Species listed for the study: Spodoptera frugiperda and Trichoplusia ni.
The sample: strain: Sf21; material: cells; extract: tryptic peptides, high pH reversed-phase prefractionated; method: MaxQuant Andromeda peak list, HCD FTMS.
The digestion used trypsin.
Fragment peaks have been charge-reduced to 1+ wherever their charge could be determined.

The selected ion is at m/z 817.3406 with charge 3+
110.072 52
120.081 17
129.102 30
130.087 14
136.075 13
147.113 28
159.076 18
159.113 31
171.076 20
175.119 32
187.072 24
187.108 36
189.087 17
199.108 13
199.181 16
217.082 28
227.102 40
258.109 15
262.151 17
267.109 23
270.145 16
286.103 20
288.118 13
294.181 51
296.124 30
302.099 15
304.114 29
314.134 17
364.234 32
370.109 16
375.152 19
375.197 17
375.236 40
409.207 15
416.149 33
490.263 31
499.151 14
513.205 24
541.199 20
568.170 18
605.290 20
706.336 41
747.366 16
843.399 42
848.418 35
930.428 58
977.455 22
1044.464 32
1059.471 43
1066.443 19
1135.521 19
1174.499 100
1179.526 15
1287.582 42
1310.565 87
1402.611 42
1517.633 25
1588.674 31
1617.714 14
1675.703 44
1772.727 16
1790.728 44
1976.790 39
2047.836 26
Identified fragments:
175.12	y1+ +R
262.15	y2+ +S
375.24	y3+ +I
490.26	y4+ +D
605.29	y5+ +D
706.34	y6+ +T
843.40	y7+ +H
930.43	y8+ +S
1059.47	y9+ +E
1174.50	y10+ +D
1287.58	y11+ +L
1402.61	y12+ +D
1517.63	y13+ +D
1588.67	y14+ +A
1675.70	y15+ +S
1790.73	y16+ +D
1976.79	y18+ +GE
2047.84	y19+ +A
187.11	b2+ +VS
1772.73	y16-H2O+
270.15	b3-H2O+
159.11	a2+
159.08	int(SA)
171.08	int(ST-H2O)
187.07	int(DA)
189.09	int(ST)
217.08	int(TD)
258.11	int(AGE)
286.10	int(STD-H2O)
288.12	int(TDA)
302.10	int(GED)
304.11	int(STD)
375.15	int(STDA)
110.07	imm(H)
Leading candidate: VSTDAGEDSADDLDESHTDDISR
Certainty: confident, 99%
Next best: none close
Formula: C95H148N28O48
Theoretical neutral mass: 2449.0001 Da
Precursor error: -0.0 ppm
Share of listed intensity explained: 59%
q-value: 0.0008
Measured neutral mass: 2449.000 Da